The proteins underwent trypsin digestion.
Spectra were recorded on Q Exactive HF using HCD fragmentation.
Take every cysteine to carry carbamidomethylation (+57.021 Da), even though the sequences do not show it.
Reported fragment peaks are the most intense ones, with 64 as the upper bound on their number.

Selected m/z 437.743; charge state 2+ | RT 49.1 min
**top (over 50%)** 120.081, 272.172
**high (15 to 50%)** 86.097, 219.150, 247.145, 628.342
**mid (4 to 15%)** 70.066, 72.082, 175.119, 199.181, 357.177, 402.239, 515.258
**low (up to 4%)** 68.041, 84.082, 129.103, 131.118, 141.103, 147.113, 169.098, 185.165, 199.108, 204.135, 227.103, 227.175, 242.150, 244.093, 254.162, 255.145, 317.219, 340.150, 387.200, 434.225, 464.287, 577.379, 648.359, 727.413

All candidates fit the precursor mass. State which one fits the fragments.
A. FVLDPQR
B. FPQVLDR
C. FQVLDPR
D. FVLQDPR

(D)

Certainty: near certain, 99%
Peak labels: 272.172 = y2 | 120.081 = F immonium | 219.150 = a2 | 86.097 = L/I immonium | 628.342 = y5 | 247.145 = b2 | 72.082 = V immonium | 175.119 = y1 | 70.066 = P immonium | 357.177 = LQD internal | 515.258 = y4 | 255.145 = y2-17 | 242.150 = LQ internal | 244.093 = QD internal | 727.413 = y6 | 254.162 = y2-18 | 387.200 = y3